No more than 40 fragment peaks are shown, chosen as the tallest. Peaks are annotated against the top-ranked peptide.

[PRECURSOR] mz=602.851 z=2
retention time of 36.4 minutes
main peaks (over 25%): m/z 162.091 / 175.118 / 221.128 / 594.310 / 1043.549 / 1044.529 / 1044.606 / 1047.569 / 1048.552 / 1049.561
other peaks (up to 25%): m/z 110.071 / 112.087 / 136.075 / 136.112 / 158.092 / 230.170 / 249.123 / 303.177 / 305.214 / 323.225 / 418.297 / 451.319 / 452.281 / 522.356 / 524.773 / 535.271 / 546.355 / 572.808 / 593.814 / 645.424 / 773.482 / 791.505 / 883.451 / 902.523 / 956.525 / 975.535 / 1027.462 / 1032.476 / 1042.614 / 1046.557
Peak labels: {"y1": 175.118, "y2": 303.177, "b2": 546.355, "whole tag": 305.214, "b1": 418.297, "b5": 902.523, "b3": 645.424, "b4": 773.482, "y1-NH3": 158.092, "imm R-NH3": 112.087}
Putative peptide: [+304.2071]-LQVQEQR [98%]
Share of listed intensity explained: 17%; Observed mass: 1203.687 Da; Residues whose order the peaks leave open: none

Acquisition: Sample from Homo sapiens. Proteolysis was carried out with trypsin. The fragmentation method was HCD, and the measurements were made on Orbitrap Exploris 480.